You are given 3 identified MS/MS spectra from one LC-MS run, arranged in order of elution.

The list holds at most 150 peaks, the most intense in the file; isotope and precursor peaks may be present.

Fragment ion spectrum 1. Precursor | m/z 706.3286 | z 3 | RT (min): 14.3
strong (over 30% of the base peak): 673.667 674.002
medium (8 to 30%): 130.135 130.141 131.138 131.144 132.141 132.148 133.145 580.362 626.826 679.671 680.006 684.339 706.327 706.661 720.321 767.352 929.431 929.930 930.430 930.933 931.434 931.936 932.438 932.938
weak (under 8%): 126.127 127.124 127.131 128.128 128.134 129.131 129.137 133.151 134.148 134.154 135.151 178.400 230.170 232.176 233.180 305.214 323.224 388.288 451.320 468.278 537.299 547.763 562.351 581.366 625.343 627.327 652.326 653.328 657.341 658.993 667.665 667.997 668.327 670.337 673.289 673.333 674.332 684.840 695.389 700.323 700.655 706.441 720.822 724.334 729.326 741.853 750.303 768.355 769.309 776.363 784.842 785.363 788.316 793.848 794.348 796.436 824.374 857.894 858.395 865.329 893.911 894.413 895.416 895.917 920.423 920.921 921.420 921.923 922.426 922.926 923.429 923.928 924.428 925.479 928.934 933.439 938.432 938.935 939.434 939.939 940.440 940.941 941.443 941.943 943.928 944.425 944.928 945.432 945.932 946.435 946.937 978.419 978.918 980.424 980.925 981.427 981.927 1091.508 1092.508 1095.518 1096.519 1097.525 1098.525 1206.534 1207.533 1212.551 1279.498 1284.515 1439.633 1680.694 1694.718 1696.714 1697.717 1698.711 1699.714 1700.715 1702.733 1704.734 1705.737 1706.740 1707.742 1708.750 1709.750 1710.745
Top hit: [TMTpro]-YS[Phospho]DDGNRETDEK[TMTpro]
Probability correct: 99%
Matched intensity: 58%
Protein match: RAB11-binding protein RELCH (RELCH, Q9P260)
Observed mass: 2115.964 Da
Order not fixed by the main ion series: G5-R7
Fragment annotation: 673.667 p-98(3+) | 674.002 p-98(3+) M+1 | 706.327 p(3+) | 626.826 y(8)(2+) | 684.339 y(9)(2+) | 720.321 b(10)-98(2+) | 706.661 p(3+) M+1 | 131.138 reporter ion | 580.362 y(2) | 133.145 reporter ion | 767.352 b(4)-98 | 131.144 reporter ion | 130.141 reporter ion | 130.135 reporter ion | 132.141 reporter ion | 132.148 reporter ion | 129.131 reporter ion | 134.148 reporter ion | 135.151 reporter ion | 133.151 reporter ion | 128.134 reporter ion | 128.128 reporter ion | 134.154 reporter ion | 127.124 reporter ion | 129.137 reporter ion | 127.131 reporter ion | 126.127 reporter ion | 627.327 y(8)(2+) M+1 | 652.326 b(3)-98 | 684.840 y(9)(2+) M+1 | 451.320 y(1) | 720.822 b(10)-98(2+) M+1 | 741.853 y(10)(2+) | 796.436 y(4) | 537.299 b(2)-98 | 925.479 y(5) | 305.214 tag ion | 865.329 b(4) | 700.323 p-18(3+) | 695.389 y(3) | 468.278 b(1) | 784.842 b(11)-98(2+) | 750.303 b(3) | 547.763 b(7)-98(2+) | 768.355 b(4)-98 M+1 | 776.363 y(11)-98(2+) | 769.309 b(10)(2+) | 700.655 p-18(3+) M+1 | 562.351 y(2)-18 | 581.366 y(2) M+1 | 674.332 p-98(3+) M+2 | 653.328 b(3)-98 M+1 | 824.374 b(5)-98 | 1439.633 b(10)-98

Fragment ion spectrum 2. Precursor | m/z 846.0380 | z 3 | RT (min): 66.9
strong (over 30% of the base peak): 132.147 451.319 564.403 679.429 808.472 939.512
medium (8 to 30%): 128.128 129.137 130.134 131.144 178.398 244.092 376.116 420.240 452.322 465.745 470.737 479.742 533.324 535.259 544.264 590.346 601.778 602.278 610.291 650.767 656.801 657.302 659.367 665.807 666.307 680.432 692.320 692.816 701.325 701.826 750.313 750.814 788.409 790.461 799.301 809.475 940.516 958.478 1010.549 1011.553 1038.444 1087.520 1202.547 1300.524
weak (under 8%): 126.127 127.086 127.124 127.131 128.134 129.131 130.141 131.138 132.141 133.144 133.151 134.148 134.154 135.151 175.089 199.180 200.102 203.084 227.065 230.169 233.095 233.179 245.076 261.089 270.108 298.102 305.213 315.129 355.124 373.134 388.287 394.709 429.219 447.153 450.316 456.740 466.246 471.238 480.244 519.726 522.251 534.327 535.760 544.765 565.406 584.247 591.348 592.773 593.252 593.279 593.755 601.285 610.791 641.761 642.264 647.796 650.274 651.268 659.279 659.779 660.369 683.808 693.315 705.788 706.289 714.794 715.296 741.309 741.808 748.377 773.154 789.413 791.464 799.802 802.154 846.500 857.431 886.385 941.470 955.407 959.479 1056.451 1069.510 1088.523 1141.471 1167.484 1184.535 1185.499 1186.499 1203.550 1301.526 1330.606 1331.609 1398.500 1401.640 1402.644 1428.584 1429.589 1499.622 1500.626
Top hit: [TMTpro]-DIGS[Phospho]ES[Phospho]TEDQAMEDIK[TMTpro]
Probability correct: 85%
Other possibilities: [TMTpro]-DIGS[Phospho]EST[Phospho]EDQAMEDIK[TMTpro] (10%)
The site of the modification is ambiguous.
Matched intensity: 57%
Protein match: Alpha-S1-casein (CSN1S1, P02662)
Observed mass: 2535.092 Da
Order not fixed by the main ion series: S4-E5, S6-D9
Fragment annotation under the best match: 451.319 y(1) | 132.147 reporter ion | 679.429 y(3) | 808.472 y(4) | 564.403 y(2) | 939.512 y(5) | 420.240 b(1) | 129.137 reporter ion | 533.324 b(2) | 1010.549 y(6) | 788.409 b(5)-98 | 940.516 y(5) M+1 | 809.475 y(4) M+1 | 128.128 reporter ion | 452.322 y(1) M+1 | 590.346 b(3) | 244.092 int. DQ | 790.461 y(4)-18 | 680.432 y(3) M+1 | 1300.524 b(9)-98 | 130.134 reporter ion | 131.144 reporter ion | 659.367 b(4)-98 | 376.116 int. MED | 1011.553 y(6) M+1 | 565.406 y(2) M+1 | 128.134 reporter ion | 131.138 reporter ion | 134.148 reporter ion | 135.151 reporter ion | 1185.499 b(8)-98 | 789.413 b(5)-98 M+1 | 315.129 int. DQA | 261.089 int. ME | 955.407 b(6)-98 | 126.127 reporter ion | 175.089 int. AM-28 | 305.213 tag ion | 130.141 reporter ion | 227.065 int. ED-18 | 1301.526 b(9)-98 M+1 | 1428.584 b(10)-98 | 133.144 reporter ion | 133.151 reporter ion | 129.131 reporter ion | 203.084 int. AM | 127.131 reporter ion | 134.154 reporter ion | 447.153 int. AMED | 132.141 reporter ion | 245.076 int. ED | 127.124 reporter ion | 886.385 b(5) | 1398.500 b(9) | 591.348 b(3) M+1 | 1186.499 b(8)-98 M+1 | 706.289 y(15)(3+) | 791.464 y(4)-18 M+1 | 660.369 b(4)-98 M+1 | 1499.622 b(11)-98 | 1056.451 b(7)-98 | 1429.589 b(10)-98 M+1 | 233.095 int. ME-28 | 355.124 int. EDQ-18 | 373.134 int. EDQ | 1500.626 b(11)-98 M+1 | 534.327 b(2) M+1 | 200.102 int. QA

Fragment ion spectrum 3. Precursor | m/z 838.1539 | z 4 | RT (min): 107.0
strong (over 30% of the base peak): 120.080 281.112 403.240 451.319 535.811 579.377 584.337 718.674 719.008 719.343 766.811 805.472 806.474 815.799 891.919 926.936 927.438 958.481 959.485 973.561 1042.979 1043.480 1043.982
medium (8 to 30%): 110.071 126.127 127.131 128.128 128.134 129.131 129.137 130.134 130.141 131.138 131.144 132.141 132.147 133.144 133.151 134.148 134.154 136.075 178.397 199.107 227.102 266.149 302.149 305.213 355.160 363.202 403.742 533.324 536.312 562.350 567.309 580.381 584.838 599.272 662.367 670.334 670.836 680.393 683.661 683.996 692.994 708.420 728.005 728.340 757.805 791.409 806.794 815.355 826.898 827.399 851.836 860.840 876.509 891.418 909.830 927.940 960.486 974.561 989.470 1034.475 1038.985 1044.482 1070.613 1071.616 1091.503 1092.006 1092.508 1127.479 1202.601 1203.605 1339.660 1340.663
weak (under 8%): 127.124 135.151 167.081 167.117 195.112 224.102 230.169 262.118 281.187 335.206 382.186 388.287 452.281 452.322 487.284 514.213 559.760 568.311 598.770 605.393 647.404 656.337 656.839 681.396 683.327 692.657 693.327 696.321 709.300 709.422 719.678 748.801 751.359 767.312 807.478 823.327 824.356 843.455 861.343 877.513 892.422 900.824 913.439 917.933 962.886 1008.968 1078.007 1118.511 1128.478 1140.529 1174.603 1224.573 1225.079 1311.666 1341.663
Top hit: [TMTpro]-FDIYDPFHPTDEAYS[Phospho]PPPAPEQK[TMTpro]
Probability correct: 98%
Matched intensity: 69%
Protein match: Splicing factor, arginine/serine-rich 19 (SCAF1, Q9H7N4)
Observed mass: 3348.586 Da
Order not fixed by the main ion series: P6-F7, P9-D11, Y14-S15
Fragment annotation: 805.472 y(4) | 958.481 b(5) | 403.240 y(4)(2+) | 1043.480 b(15)-98(2+) M+1 | 120.080 immonium F | 927.438 b(13)(2+) M+1 | 451.319 y(1) | 959.485 b(5) M+1 | 535.811 y(7)(2+) | 1042.979 b(15)-98(2+) | 579.377 y(2) | 926.936 b(13)(2+) | 973.561 y(6) | 806.474 y(4) M+1 | 891.919 b(12)(2+) M+1 | 584.337 y(8)(2+) | 1043.982 b(15)-98(2+) M+2 | 1070.613 y(7) | 1092.006 b(16)-98(2+) M+1 | 403.742 y(4)(2+) M+1 | 227.102 int. PE | 1202.601 b(7) | 536.312 y(7)(2+) M+1 | 927.940 b(13)(2+) M+2 | 708.420 y(3) | 1203.605 b(7) M+1 | 567.309 b(2) | 876.509 y(5) | 891.418 b(12)(2+) | 584.838 y(8)(2+) M+1 | 199.107 int. PT | 1340.663 b(8) M+1 | 974.561 y(6) M+1 | 136.075 immonium Y | 680.393 b(3) | 1091.503 b(16)-98(2+) | 1339.660 b(8) | 827.399 b(11)(2+) M+1 | 363.202 int. PPPA | 670.334 b(8)(2+) | 1092.508 b(16)-98(2+) M+2 | 266.149 int. PPA | 132.147 reporter ion | 1071.616 y(7) M+1 | 127.131 reporter ion | 128.134 reporter ion | 826.898 b(11)(2+) | 670.836 b(8)(2+) M+1 | 562.350 y(2)-17 | 110.071 immonium H | 130.141 reporter ion | 134.154 reporter ion | 130.134 reporter ion | 129.137 reporter ion | 133.151 reporter ion | 131.138 reporter ion | 132.141 reporter ion | 355.160 int. PEQ | 128.128 reporter ion | 960.486 b(5) M+2 | 580.381 y(2) M+1 | 129.131 reporter ion | 134.148 reporter ion | 131.144 reporter ion | 305.213 tag ion | 126.127 reporter ion | 133.144 reporter ion | 1044.482 b(15)-98(2+) M+3 | 514.213 int. PTDEA | 452.322 y(1) M+1 | 892.422 b(12)(2+) M+2 | 709.422 y(3) M+1 | 135.151 reporter ion | 127.124 reporter ion | 877.513 y(5) M+1 | 195.112 int. PP | 917.933 b(13)-18(2+) | 681.396 b(3) M+1 | 487.284 y(6)(2+) | 843.455 b(4) | 807.478 y(4) M+2 | 1311.666 a(8) | 452.281 b(1) | 1174.603 a(7) | 1341.663 b(8) M+2 | 167.117 int. PP-28 | 568.311 b(2) M+1 | 382.186 int. PFH

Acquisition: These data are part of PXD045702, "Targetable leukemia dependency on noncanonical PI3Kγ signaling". Derived from Homo sapiens. The sample: extract: phosphopeptide enrichment (Fe-NTA). Protease: trypsin. Which instrument and fragmentation? Orbitrap Fusion Lumos and HCD.